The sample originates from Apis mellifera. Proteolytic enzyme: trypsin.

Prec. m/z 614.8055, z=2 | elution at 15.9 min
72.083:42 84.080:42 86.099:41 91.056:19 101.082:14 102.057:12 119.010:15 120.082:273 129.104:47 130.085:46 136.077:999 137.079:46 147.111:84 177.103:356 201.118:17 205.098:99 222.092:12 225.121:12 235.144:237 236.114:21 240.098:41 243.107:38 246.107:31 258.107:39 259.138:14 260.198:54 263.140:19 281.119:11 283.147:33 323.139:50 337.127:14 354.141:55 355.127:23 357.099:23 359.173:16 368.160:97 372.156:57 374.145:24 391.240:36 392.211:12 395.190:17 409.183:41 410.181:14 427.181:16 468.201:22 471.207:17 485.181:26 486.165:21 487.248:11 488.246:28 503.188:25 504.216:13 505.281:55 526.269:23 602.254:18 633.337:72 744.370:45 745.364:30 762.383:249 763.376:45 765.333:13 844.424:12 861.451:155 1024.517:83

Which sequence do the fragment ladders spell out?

The 2+ precursor at m/z 614.8055 corresponds to a neutral mass of 1227.596 Da.

y ladder, starting at 19.018 for water plus a proton, read from the C-terminus:
y1 147.111: +128.093 = K
y2 260.198: +113.087 = L/I
y3 391.240: +131.042 = M
y4 505.281: +114.041 = N
y5 633.337: +128.056 = Q
y6 762.383: +129.046 = E
y7 861.451: +99.068 = V
y8 1024.517: +163.066 = Y
Going from the last y ion to the whole peptide (MH+): 204.09 = a gap that fits F + G (order open)

b ladder, starting at 1.007 for a proton, read from the N-terminus:
b2 205.098: +204.091 = a gap that fits F + G (order open)
b3 368.160: +163.062 = Y

Reading, N- to C-terminus: {204.091}YVEQNMLK (unresolved stretches are given as masses). Leu and Ile weigh the same, so both are written L.

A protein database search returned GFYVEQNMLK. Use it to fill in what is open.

GF weighs 204.090, for the gap of 204.091.
Total: 1227.596 Da calculated, 1227.596 Da from the precursor.

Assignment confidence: secure, 99%
Fragment annotation: {"y1": 147.111, "y2": 260.198, "y3": 391.240, "y4": 505.281, "y5": 633.337, "y6": 762.383, "y7": 861.451, "y8": 1024.517, "b2": 205.098, "b3": 368.160, "y1-H2O": 129.104, "y1-NH3": 130.085, "y4-NH3": 488.246, "y6-H2O": 744.370, "y6-NH3": 745.364, "y7-NH3": 844.424, "a2": 177.103, "internal-YV-CO": 235.144, "internal-EQ-H2O": 240.098, "internal-QN": 243.107, "internal-EQ": 258.107, "internal-YV": 263.140, "internal-EQN-H2O": 354.141, "internal-NML": 359.173, "internal-EQN": 372.156, "internal-QNM": 374.145, "internal-EQNM": 503.188, "immonium V": 72.083, "immonium K-NH3": 84.080, "immonium L/I": 86.099, "immonium E": 102.057, "immonium F": 120.082, "immonium Y": 136.077, "immonium Y isotope": 137.079, "y6 isotope": 763.376}